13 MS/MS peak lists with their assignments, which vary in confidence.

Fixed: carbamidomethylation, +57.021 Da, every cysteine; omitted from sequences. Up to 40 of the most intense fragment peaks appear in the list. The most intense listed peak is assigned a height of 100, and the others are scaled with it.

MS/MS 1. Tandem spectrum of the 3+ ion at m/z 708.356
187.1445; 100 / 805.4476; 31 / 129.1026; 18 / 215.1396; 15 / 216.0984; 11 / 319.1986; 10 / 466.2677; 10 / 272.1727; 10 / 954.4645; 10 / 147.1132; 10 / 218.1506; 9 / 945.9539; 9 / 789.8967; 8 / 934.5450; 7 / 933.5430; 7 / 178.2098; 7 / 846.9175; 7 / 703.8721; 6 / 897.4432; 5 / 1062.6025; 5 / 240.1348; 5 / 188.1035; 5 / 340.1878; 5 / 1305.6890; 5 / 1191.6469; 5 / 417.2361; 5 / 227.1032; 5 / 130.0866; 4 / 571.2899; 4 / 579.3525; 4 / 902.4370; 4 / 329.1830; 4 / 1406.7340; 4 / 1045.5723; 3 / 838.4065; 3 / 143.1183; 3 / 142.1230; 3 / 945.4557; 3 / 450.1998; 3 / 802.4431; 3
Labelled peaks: 147.1132 = y1; 218.1506 = y2; 319.1986 = y3; 466.2677 = y4; 579.3525 = y5; 805.4476 = y7; 933.5430 = y8; 1062.6025 = y9; 1191.6469 = y10; 1305.6890 = y11; 1406.7340 = y12; 703.8721 = y12^2+; 789.8967 = y14^2+; 846.9175 = y15^2+; 897.4432 = y16^2+; 954.4645 = y17^2+; 215.1396 = b2; 329.1830 = b3; 902.4370 = b16^2+; 129.1026 = y1-18; 130.0866 = y1-17; 1045.5723 = y9-17; 838.4065 = y15-17^2+; 945.4557 = y17-18^2+; 945.9539 = y17-17^2+; 187.1445 = a2; 188.1035 = NT-28 internal; 216.0984 = NT internal; 227.1032 = PE internal; 340.1878 = PEI internal; 934.5450 = y8 iso1
Proposed sequence: TINTNGDTNEQ[+0.9840]KPEIFTAK picked at isotope +1
Match confidence: 0.85
Lower-ranked matches: none close
Backbone bonds with an ion: 15 of 18 | Precursor neutral mass: 2122.046 Da (M+1 peak)

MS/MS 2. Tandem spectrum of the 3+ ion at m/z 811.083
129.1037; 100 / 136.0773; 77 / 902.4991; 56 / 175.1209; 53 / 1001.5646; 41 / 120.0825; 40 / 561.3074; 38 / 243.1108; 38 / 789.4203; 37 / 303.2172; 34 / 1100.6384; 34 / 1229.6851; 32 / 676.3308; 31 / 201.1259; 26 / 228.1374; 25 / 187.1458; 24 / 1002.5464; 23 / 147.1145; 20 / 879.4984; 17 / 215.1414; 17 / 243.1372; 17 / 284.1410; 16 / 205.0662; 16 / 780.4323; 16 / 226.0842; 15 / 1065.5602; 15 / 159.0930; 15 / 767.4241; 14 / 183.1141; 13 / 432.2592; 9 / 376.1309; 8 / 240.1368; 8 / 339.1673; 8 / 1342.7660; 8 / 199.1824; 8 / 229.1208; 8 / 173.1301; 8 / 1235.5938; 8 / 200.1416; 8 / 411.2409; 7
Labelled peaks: 175.1209 = y1; 303.2172 = y2; 432.2592 = y3; 561.3074 = y4; 676.3308 = y5; 789.4203 = y6; 902.4991 = y7; 1001.5646 = y8; 1100.6384 = y9; 1229.6851 = y10; 1342.7660 = y11; 205.0662 = b2; 376.1309 = b4; 187.1458 = TI-28 internal; 200.1416 = NL-28 internal; 201.1259 = EV-28 internal; 215.1414 = TI internal; 228.1374 = NL internal; 229.1208 = EV internal; 243.1108 = NQ internal; 243.1372 = LE internal
Proposed sequence: M[+15.9949]GGNQQTIQNLEVVLIDEEKR picked at isotope +1
Match confidence: 0.40
Lower-ranked matches: M[+15.9949]GGNQQTIQN[+0.9840]LEVVLIDEEKR (0.30); M[+15.9949]GGNQQTIQ[+0.9840]NLEVVLIDEEKR (0.10); M[+15.9949]GGNQQ[+0.9840]TIQNLEVVLIDEEKR (0.05)
Precursor neutral mass: 2430.227 Da (M+1 peak)

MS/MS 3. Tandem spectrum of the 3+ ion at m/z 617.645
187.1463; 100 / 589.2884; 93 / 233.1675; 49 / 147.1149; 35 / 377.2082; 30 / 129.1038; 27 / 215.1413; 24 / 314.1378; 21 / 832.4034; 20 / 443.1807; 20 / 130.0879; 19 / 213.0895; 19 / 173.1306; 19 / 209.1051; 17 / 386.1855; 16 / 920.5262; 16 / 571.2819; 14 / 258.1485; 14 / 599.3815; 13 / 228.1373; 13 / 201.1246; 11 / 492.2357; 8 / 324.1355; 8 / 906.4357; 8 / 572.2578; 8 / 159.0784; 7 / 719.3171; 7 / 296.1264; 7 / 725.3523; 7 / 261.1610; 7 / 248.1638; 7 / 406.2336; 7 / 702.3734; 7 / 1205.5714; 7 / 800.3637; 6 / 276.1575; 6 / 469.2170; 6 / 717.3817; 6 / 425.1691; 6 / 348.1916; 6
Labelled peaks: -
Proposed sequence: unassigned
Precursor neutral mass: 1849.913 Da

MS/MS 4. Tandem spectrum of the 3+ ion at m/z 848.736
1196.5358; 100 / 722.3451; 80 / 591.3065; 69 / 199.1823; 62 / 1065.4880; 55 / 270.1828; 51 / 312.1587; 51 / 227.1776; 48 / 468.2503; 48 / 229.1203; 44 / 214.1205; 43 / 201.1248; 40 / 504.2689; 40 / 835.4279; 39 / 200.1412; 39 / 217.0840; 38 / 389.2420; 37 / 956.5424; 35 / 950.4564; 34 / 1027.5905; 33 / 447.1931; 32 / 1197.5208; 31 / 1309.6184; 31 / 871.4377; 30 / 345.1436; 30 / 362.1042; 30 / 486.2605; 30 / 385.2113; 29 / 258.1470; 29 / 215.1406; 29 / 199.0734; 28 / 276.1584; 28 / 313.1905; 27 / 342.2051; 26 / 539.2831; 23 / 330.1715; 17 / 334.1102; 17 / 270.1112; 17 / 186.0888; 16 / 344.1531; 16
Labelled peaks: -
Proposed sequence: unassigned
Precursor neutral mass: 2543.186 Da

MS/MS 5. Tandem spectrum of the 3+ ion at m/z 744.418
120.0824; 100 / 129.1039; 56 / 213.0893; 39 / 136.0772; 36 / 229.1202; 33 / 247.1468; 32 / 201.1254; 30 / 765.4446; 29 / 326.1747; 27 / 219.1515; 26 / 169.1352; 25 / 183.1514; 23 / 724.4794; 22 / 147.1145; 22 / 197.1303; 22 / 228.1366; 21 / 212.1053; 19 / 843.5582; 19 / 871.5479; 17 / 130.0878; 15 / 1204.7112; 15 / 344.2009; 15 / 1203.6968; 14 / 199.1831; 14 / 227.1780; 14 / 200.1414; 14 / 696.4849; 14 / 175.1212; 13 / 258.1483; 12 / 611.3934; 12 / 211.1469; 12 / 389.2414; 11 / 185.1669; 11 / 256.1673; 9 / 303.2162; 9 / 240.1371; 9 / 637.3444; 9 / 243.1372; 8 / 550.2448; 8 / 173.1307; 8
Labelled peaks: -
Proposed sequence: no confident match
Precursor neutral mass: 2230.232 Da

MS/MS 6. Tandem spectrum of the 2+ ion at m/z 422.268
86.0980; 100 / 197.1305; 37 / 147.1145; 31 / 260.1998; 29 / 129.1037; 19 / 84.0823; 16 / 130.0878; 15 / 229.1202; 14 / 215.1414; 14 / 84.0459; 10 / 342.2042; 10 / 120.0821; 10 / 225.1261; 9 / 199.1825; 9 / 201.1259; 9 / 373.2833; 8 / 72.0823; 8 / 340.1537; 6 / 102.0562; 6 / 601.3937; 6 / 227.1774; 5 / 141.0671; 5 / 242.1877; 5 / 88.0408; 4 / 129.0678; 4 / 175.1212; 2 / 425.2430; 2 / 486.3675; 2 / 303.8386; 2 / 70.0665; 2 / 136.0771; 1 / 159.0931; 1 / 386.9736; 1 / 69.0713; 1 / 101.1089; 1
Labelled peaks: 147.1145 = y1; 260.1998 = y2; 373.2833 = y3; 486.3675 = y4; 601.3937 = y5; 129.1037 = y1-18; 130.0878 = y1-17; 242.1877 = y2-18; 101.1089 = a1; 199.1825 = IL-28 internal; 201.1259 = N[+0.9840]I-28 internal; 227.1774 = IL internal; 229.1202 = N[+0.9840]I internal; 342.2042 = N[+0.9840]IL internal; 84.0823 = immonium K-17; 86.0980 = immonium L/I
Proposed sequence: KNN[+0.9840]ILIK
Match confidence: 0.90
Lower-ranked matches: KN[+0.9840]NILIK (0.10)
Backbone bonds with an ion: 5 of 6 | Precursor neutral mass: 842.521 Da

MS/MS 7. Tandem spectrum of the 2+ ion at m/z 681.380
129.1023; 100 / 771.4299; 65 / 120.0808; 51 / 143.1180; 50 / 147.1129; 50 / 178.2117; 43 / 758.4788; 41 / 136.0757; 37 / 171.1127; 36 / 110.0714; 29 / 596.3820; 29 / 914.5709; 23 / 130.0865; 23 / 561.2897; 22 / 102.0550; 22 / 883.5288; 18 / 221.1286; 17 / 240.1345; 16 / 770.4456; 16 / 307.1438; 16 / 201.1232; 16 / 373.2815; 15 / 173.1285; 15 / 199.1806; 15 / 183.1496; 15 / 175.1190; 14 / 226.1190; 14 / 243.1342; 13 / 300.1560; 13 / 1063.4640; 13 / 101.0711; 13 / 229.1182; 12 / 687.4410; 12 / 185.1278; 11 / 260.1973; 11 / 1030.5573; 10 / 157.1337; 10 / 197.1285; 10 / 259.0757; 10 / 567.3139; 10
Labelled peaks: 147.1129 = y1; 260.1973 = y2; 373.2815 = y3; 687.4410 = y6; 758.4788 = y7; 914.5709 = y9; 171.1127 = b2; 300.1560 = b3; 129.1023 = y1-18; 130.0865 = y1-17; 143.1180 = a2; 102.0550 = immonium E
Proposed sequence: GIEM[+15.9949]GVANSILIK picked at isotope +1
Match confidence: 0.99
Lower-ranked matches: none close
Backbone bonds with an ion: 8 of 12 | Precursor neutral mass: 1360.745 Da (M+1 peak)

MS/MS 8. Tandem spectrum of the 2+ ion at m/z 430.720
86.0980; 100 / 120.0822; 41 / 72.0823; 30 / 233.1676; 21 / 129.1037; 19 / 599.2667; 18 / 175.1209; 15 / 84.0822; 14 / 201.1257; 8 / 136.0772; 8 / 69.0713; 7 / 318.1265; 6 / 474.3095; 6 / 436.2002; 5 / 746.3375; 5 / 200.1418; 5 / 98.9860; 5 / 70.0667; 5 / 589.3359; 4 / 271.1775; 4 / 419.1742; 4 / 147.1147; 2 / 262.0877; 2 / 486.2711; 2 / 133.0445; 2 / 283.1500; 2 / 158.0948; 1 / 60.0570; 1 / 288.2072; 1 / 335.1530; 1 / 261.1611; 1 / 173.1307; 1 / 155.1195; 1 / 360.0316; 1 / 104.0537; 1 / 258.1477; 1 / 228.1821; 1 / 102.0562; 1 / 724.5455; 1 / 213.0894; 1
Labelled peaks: 147.1147 = y1; 436.2002 = y4; 599.2667 = y5; 746.3375 = y6; 261.1611 = b2; 129.1037 = y1-18; 419.1742 = y4-17; 233.1676 = a2; 84.0822 = immonium K-17; 86.0980 = immonium L/I; 120.0822 = immonium F; 136.0772 = immonium Y
Proposed sequence: LFYN[+0.9840]SSK picked at isotope +1
Match confidence: 0.99
Lower-ranked matches: none close
Backbone bonds with an ion: 4 of 6 | Precursor neutral mass: 859.425 Da (M+1 peak)

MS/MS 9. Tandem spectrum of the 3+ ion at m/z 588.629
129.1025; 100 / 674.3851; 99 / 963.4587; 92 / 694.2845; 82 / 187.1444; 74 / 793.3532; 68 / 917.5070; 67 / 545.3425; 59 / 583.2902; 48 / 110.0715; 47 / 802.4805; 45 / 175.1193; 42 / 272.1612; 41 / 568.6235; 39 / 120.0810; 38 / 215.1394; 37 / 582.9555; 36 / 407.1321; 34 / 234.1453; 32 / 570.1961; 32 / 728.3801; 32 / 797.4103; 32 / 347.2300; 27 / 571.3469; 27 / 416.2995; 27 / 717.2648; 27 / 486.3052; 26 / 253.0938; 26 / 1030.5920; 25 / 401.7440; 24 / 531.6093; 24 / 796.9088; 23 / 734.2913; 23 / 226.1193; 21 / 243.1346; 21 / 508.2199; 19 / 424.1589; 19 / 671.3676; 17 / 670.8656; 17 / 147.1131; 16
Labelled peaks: 175.1193 = y1; 416.2995 = y3; 545.3425 = y4; 674.3851 = y5; 802.4805 = y6; 401.7440 = y6^2+; 917.5070 = y7; 1030.5920 = y8; 670.8656 = y10^2+; 728.3801 = y11^2+; 796.9088 = y12^2+; 531.6093 = y12^3+; 582.9555 = p-17^3+; 215.1394 = EI-28 internal; 243.1346 = EI internal; 253.0938 = HD internal; 110.0715 = immonium H; 120.0810 = immonium F; 583.2902 = p-17^3+ iso1; 671.3676 = y10^2+ iso1; 797.4103 = y12^2+ iso1
Proposed sequence: [+42.0106]-Q[+0.9840]HDYFLDKEEIKR
Match confidence: 0.45
Lower-ranked matches: [+42.0106]-QHDYFLDKEEIKR picked at isotope +1 (0.45)
Precursor neutral mass: 1762.865 Da

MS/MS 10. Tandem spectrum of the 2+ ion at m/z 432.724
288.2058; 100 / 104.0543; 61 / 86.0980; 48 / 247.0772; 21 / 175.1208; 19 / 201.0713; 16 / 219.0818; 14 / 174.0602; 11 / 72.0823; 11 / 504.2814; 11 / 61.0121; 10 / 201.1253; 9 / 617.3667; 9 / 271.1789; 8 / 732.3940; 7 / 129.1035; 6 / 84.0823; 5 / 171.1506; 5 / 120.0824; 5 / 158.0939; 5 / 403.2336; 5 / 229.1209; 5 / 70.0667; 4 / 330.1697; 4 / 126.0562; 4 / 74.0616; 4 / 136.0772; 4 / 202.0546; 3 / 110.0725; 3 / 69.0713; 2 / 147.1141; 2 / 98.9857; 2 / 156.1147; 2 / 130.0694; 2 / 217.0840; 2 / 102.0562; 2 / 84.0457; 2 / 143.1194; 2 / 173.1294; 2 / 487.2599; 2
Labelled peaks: 175.1208 = y1; 288.2058 = y2; 403.2336 = y3; 732.3940 = y6; 217.0840 = b2; 330.1697 = b3; 158.0939 = y1-17; 271.1789 = y2-17; 102.0562 = a1; 173.1294 = SI-28 internal; 201.1253 = SI internal; 229.1209 = N[+0.9840]L internal; 84.0457 = immonium E-18; 86.0980 = immonium L/I
Proposed sequence: ESIEN[+0.9840]LR picked at isotope +3
Match confidence: 0.99
Lower-ranked matches: none close
Backbone bonds with an ion: 6 of 6 | Precursor neutral mass: 863.433 Da (M+3 peak)

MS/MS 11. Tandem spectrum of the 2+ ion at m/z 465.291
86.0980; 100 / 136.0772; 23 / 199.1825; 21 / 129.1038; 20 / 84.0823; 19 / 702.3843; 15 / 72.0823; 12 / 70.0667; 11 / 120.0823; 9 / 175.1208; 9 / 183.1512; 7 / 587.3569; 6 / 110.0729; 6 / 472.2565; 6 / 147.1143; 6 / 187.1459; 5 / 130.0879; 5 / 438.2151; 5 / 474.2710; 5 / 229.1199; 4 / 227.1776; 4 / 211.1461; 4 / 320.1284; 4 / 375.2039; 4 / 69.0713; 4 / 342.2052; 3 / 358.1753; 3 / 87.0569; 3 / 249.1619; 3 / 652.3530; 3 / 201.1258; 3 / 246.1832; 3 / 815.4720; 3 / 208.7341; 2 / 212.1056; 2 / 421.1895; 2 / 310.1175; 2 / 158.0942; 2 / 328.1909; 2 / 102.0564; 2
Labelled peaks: -
Proposed sequence: no reliable match
Precursor neutral mass: 928.567 Da

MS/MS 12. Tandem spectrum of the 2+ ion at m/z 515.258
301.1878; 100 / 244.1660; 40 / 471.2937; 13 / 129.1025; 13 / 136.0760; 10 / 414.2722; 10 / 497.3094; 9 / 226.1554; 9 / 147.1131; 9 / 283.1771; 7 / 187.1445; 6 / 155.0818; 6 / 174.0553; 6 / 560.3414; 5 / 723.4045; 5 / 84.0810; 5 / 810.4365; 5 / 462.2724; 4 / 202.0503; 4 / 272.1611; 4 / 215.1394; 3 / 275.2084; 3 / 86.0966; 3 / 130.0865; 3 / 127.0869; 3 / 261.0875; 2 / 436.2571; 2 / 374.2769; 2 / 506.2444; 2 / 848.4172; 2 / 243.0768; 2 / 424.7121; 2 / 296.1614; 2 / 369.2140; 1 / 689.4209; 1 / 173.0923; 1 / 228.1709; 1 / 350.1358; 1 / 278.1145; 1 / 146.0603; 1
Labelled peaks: 147.1131 = y1; 244.1660 = y2; 301.1878 = y3; 414.2722 = y4; 129.1025 = y1-18; 130.0865 = y1-17; 226.1554 = y2-18; 283.1771 = y3-18; 506.2444 = p-18^2+; 127.0869 = GP-28 internal; 155.0818 = GP internal; 84.0810 = immonium K-17; 86.0966 = immonium L/I
Proposed sequence: AWEN[+0.9840]NIGPK
Match confidence: 0.35
Lower-ranked matches: AWENN[+0.9840]IGPK (0.35); AWENNIGPK picked at isotope +1 (0.20)
Precursor neutral mass: 1028.501 Da

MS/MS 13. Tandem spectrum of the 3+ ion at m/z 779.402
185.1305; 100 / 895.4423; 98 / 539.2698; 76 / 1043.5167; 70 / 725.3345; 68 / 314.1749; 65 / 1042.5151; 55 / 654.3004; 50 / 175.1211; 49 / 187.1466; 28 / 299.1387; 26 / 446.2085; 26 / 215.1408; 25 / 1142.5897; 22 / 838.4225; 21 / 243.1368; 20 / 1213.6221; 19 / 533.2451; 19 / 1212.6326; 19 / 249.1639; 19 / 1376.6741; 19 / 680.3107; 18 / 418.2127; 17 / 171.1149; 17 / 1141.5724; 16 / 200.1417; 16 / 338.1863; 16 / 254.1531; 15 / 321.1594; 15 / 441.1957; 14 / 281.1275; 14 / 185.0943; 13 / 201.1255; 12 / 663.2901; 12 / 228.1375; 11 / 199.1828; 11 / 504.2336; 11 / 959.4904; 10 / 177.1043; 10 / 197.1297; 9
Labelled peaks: -
Proposed sequence: not identified
Precursor neutral mass: 2335.184 Da

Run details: This one is from Borreliella burgdorferi. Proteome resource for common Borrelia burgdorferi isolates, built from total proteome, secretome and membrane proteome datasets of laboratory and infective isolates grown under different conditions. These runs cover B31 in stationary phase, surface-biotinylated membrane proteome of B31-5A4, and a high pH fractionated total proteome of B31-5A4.